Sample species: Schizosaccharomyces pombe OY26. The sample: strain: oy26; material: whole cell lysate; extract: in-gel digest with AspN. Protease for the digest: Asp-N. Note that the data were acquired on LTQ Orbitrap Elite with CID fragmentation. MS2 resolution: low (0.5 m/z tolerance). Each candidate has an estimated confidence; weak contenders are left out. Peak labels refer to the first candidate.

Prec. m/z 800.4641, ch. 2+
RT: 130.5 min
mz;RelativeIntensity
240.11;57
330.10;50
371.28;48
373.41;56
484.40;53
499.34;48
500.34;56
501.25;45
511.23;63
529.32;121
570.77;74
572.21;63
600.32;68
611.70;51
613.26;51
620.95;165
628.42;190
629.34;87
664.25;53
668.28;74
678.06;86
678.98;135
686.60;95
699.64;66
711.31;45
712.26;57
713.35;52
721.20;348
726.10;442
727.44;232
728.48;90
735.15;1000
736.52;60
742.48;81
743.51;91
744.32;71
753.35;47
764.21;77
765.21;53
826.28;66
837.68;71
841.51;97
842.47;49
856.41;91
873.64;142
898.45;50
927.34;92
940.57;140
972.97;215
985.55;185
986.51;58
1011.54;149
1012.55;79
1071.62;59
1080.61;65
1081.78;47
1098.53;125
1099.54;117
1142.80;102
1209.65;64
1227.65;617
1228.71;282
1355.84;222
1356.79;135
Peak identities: 373.41 (y3) | 873.64 (y7) | 1071.62 (y9) | 1142.80 (y10) | 686.60 (y12++) | 330.10 (b3) | 529.32 (b5) | 628.42 (b6) | 727.44 (b7) | 856.41 (b8) | 985.55 (b9) | 1098.53 (b10) | 1227.65 (b11) | 1355.84 (b12) | 735.15 (b13++) | 511.23 (b5-H2O) | 1080.61 (b10-H2O) | 1209.65 (b11-H2O) | 726.10 (b13-H2O++) | 600.32 (a6) | 629.34 (b6 isotope) | 728.48 (b7 isotope) | 986.51 (b9 isotope) | 1081.78 (b10-H2O isotope) | 1228.71 (b11 isotope) | 1356.79 (b12 isotope)
Interpretation: DITKAVVEELEKIL 99%
Share of listed intensity explained: 59%
Backbone bonds with an ion: 12 of 13
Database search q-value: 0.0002
Order taken from the database: D1-I2